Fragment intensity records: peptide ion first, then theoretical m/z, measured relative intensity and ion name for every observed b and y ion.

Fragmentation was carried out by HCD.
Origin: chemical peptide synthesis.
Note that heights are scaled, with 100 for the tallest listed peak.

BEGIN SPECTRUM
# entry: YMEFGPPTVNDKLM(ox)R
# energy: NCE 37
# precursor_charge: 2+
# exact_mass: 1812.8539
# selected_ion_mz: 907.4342
m/z intensidade atribuição
295.1111 100.0 b2
593.8161 85.0 y10^2
424.1537 57.8 b3
1089.5721 57.1 y9
545.2897 40.0 y9^2
175.1190 36.0 y1
1243.6464 35.0 y11
563.3334 29.0 y4
622.3268 28.8 y11^2
792.4033 25.7 y6
1186.6249 25.5 y10
992.5193 18.5 y8
891.4717 16.7 y7
678.3604 12.5 y5
435.2384 4.8 y3
695.8610 4.4 y12^2
322.1544 3.9 y2
END SPECTRUM

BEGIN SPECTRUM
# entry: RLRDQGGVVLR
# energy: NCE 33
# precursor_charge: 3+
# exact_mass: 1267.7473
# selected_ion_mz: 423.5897
m/z intensidade atribuição
175.1190 100.0 y1
271.1639 78.8 b4^2
728.4413 48.9 y7
441.7488 35.3 b8^2
491.2831 34.2 b9^2
600.3828 30.7 y6
387.2714 30.4 y3
288.2030 23.4 y2
556.8304 23.3 y10^2
543.3613 16.3 y5
541.3205 15.6 b4
547.8251 15.0 b10^2
392.2146 9.9 b7^2
486.3398 9.1 y4
213.6504 8.6 b3^2
270.1924 5.1 b2
END SPECTRUM

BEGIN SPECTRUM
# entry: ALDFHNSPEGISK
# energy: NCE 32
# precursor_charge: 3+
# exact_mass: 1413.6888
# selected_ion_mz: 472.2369
m/z intensidade atribuição
484.7434 100.0 y9^2
615.7911 88.2 y11^2
234.1448 70.4 y2
831.4207 59.9 y8
630.3457 45.3 y6
717.3777 37.7 y7
558.2776 35.1 y10^2
185.1284 33.3 b2
404.2504 32.3 y4
672.3331 27.9 y12^2
147.1128 20.7 y1
968.4796 10.8 y9
315.6765 9.2 y6^2
533.2930 8.7 y5
347.2289 5.8 y3
300.1554 4.5 b3
785.3577 4.5 b7
882.4105 2.3 b8
1068.4745 1.7 b10
1115.5480 0.9 y10
416.2140 0.7 y8^2
359.1925 0.5 y7^2
441.7089 0.5 b8^2
END SPECTRUM

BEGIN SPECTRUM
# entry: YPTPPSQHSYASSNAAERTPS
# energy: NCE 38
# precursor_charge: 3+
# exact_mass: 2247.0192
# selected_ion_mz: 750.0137
m/z intensidade atribuição
943.9350 100.0 y18^2
261.1234 88.7 b2
1019.4752 60.8 y10
660.3311 59.8 y6
1090.5123 54.7 y11
1340.6077 48.4 y13
731.3682 43.7 y7
362.1711 40.8 b3
203.1026 40.6 y2
932.4432 37.7 y9
1253.5757 37.1 y12
460.2514 36.9 y4
845.4112 36.9 y8
589.2940 36.1 y5
895.4086 26.0 y17^2
771.3672 22.9 b7
1477.6666 19.7 y14
739.3369 11.2 y14^2
498.2327 10.8 b9^2
454.7167 8.1 b8^2
794.8550 7.0 b15^2
1789.8099 7.0 y17
304.1503 6.4 y3
1692.7572 5.8 y16
643.3086 5.8 b6
846.8823 5.2 y16^2
615.2829 5.0 b11^2
994.4589 4.7 y19^2
995.4581 4.4 b9
556.2766 3.9 b5
1605.7252 3.2 y15
908.4261 3.0 b8
579.7643 2.7 b10^2
1588.7026 2.6 b15
830.3735 2.6 b16^2
423.2092 2.5 y8^2
END SPECTRUM